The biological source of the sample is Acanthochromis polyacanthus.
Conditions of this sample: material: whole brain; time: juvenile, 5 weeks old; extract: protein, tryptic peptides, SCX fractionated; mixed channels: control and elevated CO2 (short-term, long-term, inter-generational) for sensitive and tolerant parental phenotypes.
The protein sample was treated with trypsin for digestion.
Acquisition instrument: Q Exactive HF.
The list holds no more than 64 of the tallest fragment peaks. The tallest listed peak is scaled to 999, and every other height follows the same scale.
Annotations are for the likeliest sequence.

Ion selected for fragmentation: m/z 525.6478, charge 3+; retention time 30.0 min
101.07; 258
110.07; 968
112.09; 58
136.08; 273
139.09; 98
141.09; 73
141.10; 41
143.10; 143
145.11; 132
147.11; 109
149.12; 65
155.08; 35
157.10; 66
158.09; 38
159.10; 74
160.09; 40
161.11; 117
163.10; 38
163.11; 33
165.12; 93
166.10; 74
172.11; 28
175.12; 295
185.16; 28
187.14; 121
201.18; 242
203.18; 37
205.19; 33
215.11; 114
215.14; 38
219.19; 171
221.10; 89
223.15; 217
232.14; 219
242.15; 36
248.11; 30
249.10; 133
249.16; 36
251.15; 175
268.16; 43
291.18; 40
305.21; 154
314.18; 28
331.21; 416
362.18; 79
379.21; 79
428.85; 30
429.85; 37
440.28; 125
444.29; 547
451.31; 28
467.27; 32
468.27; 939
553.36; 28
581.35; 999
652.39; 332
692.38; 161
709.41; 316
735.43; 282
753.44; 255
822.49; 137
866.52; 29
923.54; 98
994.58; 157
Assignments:
101.07 → imm Q
110.07 → imm H
112.09 → imm R-NH3
136.08 → imm Y
157.10 → int(VG)
158.09 → y(1)-NH3
175.12 → y(1)
187.14 → int(TL-CO)
215.11 → y(2)-NH3
215.14 → int(TL)
223.15 → int(HI-CO)
232.14 → y(2)
242.15 → int(LQ)
251.15 → int(HI)
291.18 → y(5)²⁺
305.21 → whole tag
314.18 → y(3)-NH3
331.21 → y(3)
379.21 → int(LQH)
440.28 → a(1)
444.29 → y(4)
468.27 → b(1)
553.36 → a(2)
581.35 → b(2)
652.39 → b(3)
692.38 → y(6)-NH3
709.41 → y(6)
735.43 → b(4)-H2O
753.44 → b(4)
822.49 → y(7)
866.52 → b(5)
923.54 → y(8)
994.58 → b(6)
Hits:
* (itraq8)-YIATLQHIVGR [near certain, 99%]
Modifications: an iTRAQ 8-plex tag on the N-terminus | Molecular formula: C65[13C]7H119N20[15N]O18 | Precursor mass error: -2.0 ppm | Intensity explained: 78% | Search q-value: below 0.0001 | Protein match: Prolyl endopeptidase (A0A3Q1GDG3) | Neutral mass: 1573.922 Da | Order not fixed by the main ion series: none